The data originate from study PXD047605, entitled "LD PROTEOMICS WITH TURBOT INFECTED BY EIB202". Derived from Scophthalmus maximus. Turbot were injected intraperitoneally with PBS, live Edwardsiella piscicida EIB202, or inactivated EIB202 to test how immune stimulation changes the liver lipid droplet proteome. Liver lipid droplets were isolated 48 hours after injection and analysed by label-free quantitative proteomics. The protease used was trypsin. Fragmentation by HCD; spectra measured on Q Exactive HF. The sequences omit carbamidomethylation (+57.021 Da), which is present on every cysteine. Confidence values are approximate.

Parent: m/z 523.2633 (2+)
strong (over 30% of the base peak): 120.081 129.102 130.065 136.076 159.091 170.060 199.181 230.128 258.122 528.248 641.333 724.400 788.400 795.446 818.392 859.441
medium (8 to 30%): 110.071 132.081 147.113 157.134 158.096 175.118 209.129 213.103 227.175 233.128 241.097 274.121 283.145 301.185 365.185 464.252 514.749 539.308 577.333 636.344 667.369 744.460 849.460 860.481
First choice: WAFLYM[+15.9949]AK
Chance of being right: 99%
Modifications: oxidation on M6
Elemental formula: C52H72N10O11S
Theoretical neutral mass: 1044.5103 Da
Backbone bonds with an ion: 6 of 7
Measured neutral mass: 1044.512 Da
Residues the ladder does not order: M6-A7
Fragment assignments: 159.091 (imm(W)) | 788.400 (y6) | 120.081 (imm(F)) | 859.441 (y7) | 724.400 (y6-CH4SO) | 230.128 (a2) | 136.076 (imm(Y)) | 258.122 (b2) | 528.248 (y4) | 641.333 (y5) | 129.102 (y1-H2O) | 147.113 (y1) | 577.333 (y5-CH4SO) | 365.185 (y3) | 514.749 (precursor-NH3^2) | 464.252 (y4-CH4SO) | 301.185 (y3-CH4SO)